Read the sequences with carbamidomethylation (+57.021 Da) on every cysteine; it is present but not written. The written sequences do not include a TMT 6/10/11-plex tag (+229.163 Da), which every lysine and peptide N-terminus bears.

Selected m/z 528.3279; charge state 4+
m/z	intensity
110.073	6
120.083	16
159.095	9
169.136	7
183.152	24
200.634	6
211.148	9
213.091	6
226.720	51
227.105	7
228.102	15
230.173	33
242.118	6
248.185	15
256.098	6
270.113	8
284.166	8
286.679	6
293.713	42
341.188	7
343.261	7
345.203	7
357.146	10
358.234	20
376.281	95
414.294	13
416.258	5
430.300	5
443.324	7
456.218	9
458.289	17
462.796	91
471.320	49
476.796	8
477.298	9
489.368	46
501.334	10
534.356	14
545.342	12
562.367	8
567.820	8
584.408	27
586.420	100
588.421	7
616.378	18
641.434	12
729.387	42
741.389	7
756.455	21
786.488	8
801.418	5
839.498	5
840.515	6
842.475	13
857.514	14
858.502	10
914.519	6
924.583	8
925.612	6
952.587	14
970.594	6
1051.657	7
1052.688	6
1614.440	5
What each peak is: no assignments
Candidate peptides: no peptide assigned

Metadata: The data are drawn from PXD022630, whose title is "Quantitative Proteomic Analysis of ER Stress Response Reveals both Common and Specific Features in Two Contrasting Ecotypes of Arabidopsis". The specimen is from Arabidopsis thaliana. Sample conditions: material: whole seedlings. Digestion of the proteins employed trypsin. Fragmentation was carried out by HCD, with Q Exactive as the instrument.